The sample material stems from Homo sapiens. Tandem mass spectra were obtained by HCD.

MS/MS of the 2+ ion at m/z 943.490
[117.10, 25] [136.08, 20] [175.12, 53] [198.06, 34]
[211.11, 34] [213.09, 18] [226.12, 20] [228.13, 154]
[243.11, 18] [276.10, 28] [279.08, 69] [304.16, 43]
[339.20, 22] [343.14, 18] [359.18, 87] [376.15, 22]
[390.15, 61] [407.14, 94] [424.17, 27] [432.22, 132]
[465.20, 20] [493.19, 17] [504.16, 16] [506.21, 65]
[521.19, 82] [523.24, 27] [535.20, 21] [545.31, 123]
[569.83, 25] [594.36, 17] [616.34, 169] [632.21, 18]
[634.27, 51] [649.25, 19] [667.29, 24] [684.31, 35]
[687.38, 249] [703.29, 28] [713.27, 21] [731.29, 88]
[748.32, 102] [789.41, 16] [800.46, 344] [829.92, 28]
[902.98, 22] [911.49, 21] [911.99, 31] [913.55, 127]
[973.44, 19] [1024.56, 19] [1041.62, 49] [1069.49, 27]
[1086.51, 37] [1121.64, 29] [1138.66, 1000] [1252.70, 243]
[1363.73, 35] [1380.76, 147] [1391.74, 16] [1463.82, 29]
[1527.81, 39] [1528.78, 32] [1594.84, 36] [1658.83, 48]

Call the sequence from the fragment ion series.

The precursor sits at m/z 943.490 with charge 2+, so the neutral mass is 1884.965 Da.

With water plus a proton (19.018) as the starting point, the y ladder from the C-terminus reads:
y1 175.12: +156.10 = R
y2 304.16: +129.04 = E
y3 432.22: +128.06 = Q
y4 545.31: +113.09 = L/I
y5 616.34: +71.03 = A
y6 687.38: +71.04 = A
y7 800.46: +113.08 = L/I
y8 913.55: +113.09 = L/I
y9 1041.62: +128.07 = Q
y10 1138.66: +97.04 = P
y11 1252.70: +114.04 = N
y12 1380.76: +128.06 = Q
y13 1527.81: +147.05 = M(+15.99)
MH+ - last y ion: 358.16 = a gap, left open

b series | from N-terminus | start H+ (1.007):
b2 228.13: +227.12 = a gap consistent with A + R, or L/I + N, or Q + V
b3 359.18: +131.05 = M
b4 506.21: +147.03 = M(+15.99)
b5 634.27: +128.06 = Q
b6 748.32: +114.05 = N
b 1086.51: +338.19 = a gap, left open

Result: <gap 227.12>MM(+15.99)QNPQLLAALQER, incomplete where a mass is shown. L stands for leucine or isoleucine, which have the same mass.

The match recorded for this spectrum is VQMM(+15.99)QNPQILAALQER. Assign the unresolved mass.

227.12: VQ, 227.127 by calculation
Calculated mass 1884.955 Da; observed 1884.965 Da.

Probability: 99%
Ion assignments: 175.12: y1, 211.11: b2-NH3, 226.12: internal-PQ, 228.13: b2, 243.11: internal-QN, 276.10: internal-M(+15.99)Q, 279.08: internal-MM(+15.99), 304.16: y2, 339.20: internal-PQI, 359.18: b3, 407.14: internal-QMM(+15.99), 432.22: y3, 506.21: b4, 521.19: internal-MM(+15.99)QN, 535.20: internal-QMM(+15.99)Q, 545.31: y4, 569.83: y10++, 594.36: internal-PQILAA, 616.34: y5, 634.27: b5, 684.31: b6-CH4SO, 687.38: y6, 731.29: b6-NH3, 748.32: b6, 800.46: y7, 829.92: y14++, 911.49: precursor-CH4SO++, 911.99: precursor-CH4SO++ iso1, 913.55: y8, 1041.62: y9, 1069.49: b9-NH3, 1086.51: b9, 1121.64: y10-NH3, 1138.66: y10, 1252.70: y11, 1363.73: y12-NH3, 1380.76: y12, 1527.81: y13, 1594.84: y14-CH4SO, 1658.83: y14